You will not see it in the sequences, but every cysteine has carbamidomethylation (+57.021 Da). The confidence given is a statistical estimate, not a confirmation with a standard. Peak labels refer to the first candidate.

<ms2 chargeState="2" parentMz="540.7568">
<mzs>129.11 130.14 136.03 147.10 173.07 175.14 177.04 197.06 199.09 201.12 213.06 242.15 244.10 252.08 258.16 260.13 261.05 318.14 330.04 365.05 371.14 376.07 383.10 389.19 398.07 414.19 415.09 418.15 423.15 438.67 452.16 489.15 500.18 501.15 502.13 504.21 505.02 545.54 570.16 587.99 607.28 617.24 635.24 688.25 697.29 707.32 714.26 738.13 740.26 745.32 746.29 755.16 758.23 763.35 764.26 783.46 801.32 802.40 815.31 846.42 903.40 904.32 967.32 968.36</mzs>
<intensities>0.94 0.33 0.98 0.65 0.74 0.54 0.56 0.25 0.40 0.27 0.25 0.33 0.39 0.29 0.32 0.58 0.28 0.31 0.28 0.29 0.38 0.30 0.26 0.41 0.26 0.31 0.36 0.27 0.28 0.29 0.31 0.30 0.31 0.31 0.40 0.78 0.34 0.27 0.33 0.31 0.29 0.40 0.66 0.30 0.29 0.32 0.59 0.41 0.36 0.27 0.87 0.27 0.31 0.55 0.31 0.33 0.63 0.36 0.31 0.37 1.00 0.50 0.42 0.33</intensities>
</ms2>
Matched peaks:
* 147.10 = y1 +K
* 260.13 = y2 +L
* 389.19 = y3 +E
* 504.21 = y4 +D
* 635.24 = y5 +M
* 763.35 = y6 +Q
* 967.32 = y8 +GM(+15.99)
* 318.14 = b3 +LGM(+15.99)
* 242.15 = y2-18
* 745.32 = y6-18
* 418.15 = a4
* 505.02 = y4 isotope
* 764.26 = y6 isotope
* 968.36 = y8 isotope
Plausible peptides:
1. LGM(+15.99)QMDELK (99%)
Molecular formula: C44H77N11O16S2; Theoretical neutral mass: 1079.4991 Da; Share of listed intensity explained: 24%; Bonds covered: 7 of 8; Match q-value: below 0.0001; Residues the ladder does not order: G2-M3

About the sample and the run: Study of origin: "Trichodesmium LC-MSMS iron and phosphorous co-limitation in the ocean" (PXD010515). The material is from Trichodesmium erythraeum IMS101. The sample: strain: IMS101. The digesting enzyme was trypsin. MS/MS acquired on Orbitrap Fusion. Fragment tolerance: 0.5 m/z.